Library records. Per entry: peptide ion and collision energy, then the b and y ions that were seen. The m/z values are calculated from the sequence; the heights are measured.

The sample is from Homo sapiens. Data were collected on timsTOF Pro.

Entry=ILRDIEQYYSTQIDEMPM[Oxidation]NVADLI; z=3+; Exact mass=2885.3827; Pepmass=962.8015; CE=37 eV
No.;M/Z;height;annotation
1;360.213;369;y_3
2;431.250;722;y_4
3;434.748;999;b_7²⁺
4;530.318;730;y_5
5;597.811;830;b_9²⁺
6;611.388;415;b_5
7;641.327;715;b_10²⁺
8;644.361;561;y_6
9;691.851;77;b_11²⁺
10;740.430;799;b_6
11;755.880;930;b_12²⁺
12;812.422;876;b_13²⁺
13;868.489;792;b_7
14;888.450;715;y_8
15;934.457;945;b_15²⁺
16;999.977;561;b_16²⁺
17;1019.490;400;y_9
18;1031.552;353;b_8
19;1122.022;768;b_18²⁺
20;1228.577;561;b_20²⁺
21;1264.096;507;b_21²⁺
22;1321.609;768;b_22²⁺
23;1376.644;100;y_12
24;1378.151;669;b_23²⁺
25;1382.695;522;b_11
26;1510.754;269;b_12

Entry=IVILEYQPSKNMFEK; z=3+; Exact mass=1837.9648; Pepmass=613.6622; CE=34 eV
No.;M/Z;height;annotation
1;213.160;999;b_2
2;554.264;485;y_4
3;568.370;801;b_5
4;636.308;514;y_10²⁺
5;668.307;455;y_5
6;700.829;564;y_11²⁺
7;796.402;396;y_6
8;813.913;860;y_13²⁺
9;980.487;643;y_8
10;1271.609;673;y_10
11;1400.651;396;y_11
12;1626.820;89;y_13

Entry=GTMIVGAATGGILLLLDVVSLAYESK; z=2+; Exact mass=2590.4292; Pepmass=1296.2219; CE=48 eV
No.;M/Z;height;annotation
1;597.288;204;y_5
2;630.328;724;b_7
3;701.365;938;b_8
4;797.404;245;y_7
5;1029.540;999;b_12
6;1110.568;255;y_10
7;1142.624;571;b_13
8;1336.736;612;y_12

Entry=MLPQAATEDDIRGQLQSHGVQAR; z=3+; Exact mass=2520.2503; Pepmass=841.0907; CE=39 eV
No.;M/Z;height;annotation
1;470.243;471;b_4
2;541.280;519;b_5
3;612.317;659;b_6
4;713.365;396;b_7
5;754.395;999;y_7
6;840.432;565;y_15²⁺
7;904.954;735;y_16²⁺
8;955.477;820;y_17²⁺
9;1026.515;226;y_19²⁺
10;1139.070;895;y_21²⁺

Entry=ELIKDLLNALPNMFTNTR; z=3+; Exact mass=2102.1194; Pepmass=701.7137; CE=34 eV
No.;M/Z;height;annotation
1;484.313;457;b_4
2;490.735;736;y_8²⁺
3;599.340;488;b_5
4;638.326;627;y_5
5;696.359;829;y_12²⁺
6;769.366;558;y_6
7;825.508;395;b_7
8;883.409;70;y_7
9;939.551;674;b_8
10;980.462;999;y_8
11;1010.588;581;b_9
12;1123.672;341;b_10

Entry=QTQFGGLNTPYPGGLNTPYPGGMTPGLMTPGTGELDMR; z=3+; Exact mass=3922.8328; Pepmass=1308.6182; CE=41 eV
No.;M/Z;height;annotation
1;306.159;500;y_2
2;737.855;655;y_14²⁺
3;947.458;360;b_9
4;959.447;459;y_19²⁺
5;975.456;500;y_9
6;1076.504;393;y_10
7;1089.505;581;y_21²⁺
8;1197.050;712;y_23²⁺
9;1207.574;516;b_11
10;1304.627;999;b_12
11;1359.140;82;y_27²⁺

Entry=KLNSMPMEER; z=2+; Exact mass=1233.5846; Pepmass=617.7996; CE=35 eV
No.;M/Z;height;annotation
1;242.186;732;b_2
2;433.204;999;y_3
3;443.261;591;b_4
4;661.297;436;y_5
5;792.338;520;y_6
6;879.370;985;y_7
7;993.413;830;y_8
8;1106.497;380;y_9

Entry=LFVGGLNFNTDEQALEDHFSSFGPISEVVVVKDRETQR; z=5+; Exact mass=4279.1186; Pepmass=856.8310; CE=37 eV
No.;M/Z;height;annotation
1;261.160;840;b_2
2;360.228;317;b_3
3;417.250;813;b_4
4;474.271;531;b_5
5;587.355;393;b_6
6;615.352;427;y_10²⁺
7;664.886;999;y_11²⁺
8;689.369;407;y_5
9;701.398;586;b_7
10;729.407;538;y_12²⁺
11;772.923;407;y_13²⁺
12;829.465;861;y_14²⁺
13;848.466;572;b_8
14;877.992;448;y_15²⁺
15;906.502;744;y_16²⁺
16;962.509;696;b_9
17;1023.553;496;y_18²⁺
18;1063.557;186;b_10
19;1067.069;448;y_19²⁺
20;1074.505;613;b_19²⁺
21;1161.537;627;b_21²⁺
22;1368.651;303;b_25²⁺

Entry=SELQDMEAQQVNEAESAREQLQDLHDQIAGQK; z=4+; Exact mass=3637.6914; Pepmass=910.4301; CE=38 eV
No.;M/Z;height;annotation
1;332.193;829;y_3
2;573.251;250;b_5
3;704.292;738;b_6
4;833.335;534;b_7
5;896.458;931;y_8
6;904.372;818;b_8
7;968.995;568;y_17²⁺
8;1033.517;102;y_18²⁺
9;1069.035;999;y_19²⁺
10;1304.141;919;y_23²⁺